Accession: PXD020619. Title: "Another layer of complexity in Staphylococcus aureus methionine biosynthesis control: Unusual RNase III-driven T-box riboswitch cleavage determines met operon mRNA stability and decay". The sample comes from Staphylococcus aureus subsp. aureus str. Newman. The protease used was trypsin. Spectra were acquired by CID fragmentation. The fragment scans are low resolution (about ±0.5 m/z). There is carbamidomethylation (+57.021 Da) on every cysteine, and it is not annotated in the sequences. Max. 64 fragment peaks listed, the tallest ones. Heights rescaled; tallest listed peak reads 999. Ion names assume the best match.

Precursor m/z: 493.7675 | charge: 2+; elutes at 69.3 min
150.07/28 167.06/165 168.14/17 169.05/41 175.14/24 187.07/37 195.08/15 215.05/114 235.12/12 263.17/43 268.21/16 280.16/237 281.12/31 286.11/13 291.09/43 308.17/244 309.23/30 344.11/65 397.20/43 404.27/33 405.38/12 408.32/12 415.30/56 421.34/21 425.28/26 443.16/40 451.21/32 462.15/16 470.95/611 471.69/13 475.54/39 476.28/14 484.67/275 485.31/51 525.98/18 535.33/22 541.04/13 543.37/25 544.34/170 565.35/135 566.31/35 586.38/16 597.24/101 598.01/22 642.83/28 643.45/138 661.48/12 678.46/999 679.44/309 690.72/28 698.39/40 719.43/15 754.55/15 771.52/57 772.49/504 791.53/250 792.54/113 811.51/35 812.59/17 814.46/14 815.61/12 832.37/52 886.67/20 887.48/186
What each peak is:
* 268.21 = y2
* 415.30 = y3
* 544.34 = y4
* 643.45 = y5
* 772.49 = y6
* 887.48 = y7
* 215.05 = b2
* 344.11 = b3
* 443.16 = b4
* 832.37 = b7
* 397.20 = y3-H2O
* 425.28 = b4-H2O
* 187.07 = a2
* 484.67 = parent-H2O 2+
Potential peptides:
1) VDEVEFIK[+8.0142]	99%
Modified residues: a heavy SILAC label on K8; Molecular formula: C39[13C]6H71N7[15N]2O15; Calculated monoisotopic mass: 985.5212 Da; Precursor mass error: -0.7 ppm; Matched intensity: 29%; Protein match: Large ribosomal subunit protein bL25 (rplY, Q99WA2); Organism: Staphylococcus aureus; Precursor neutral mass: 985.520 Da; Residues whose order the peaks leave open: none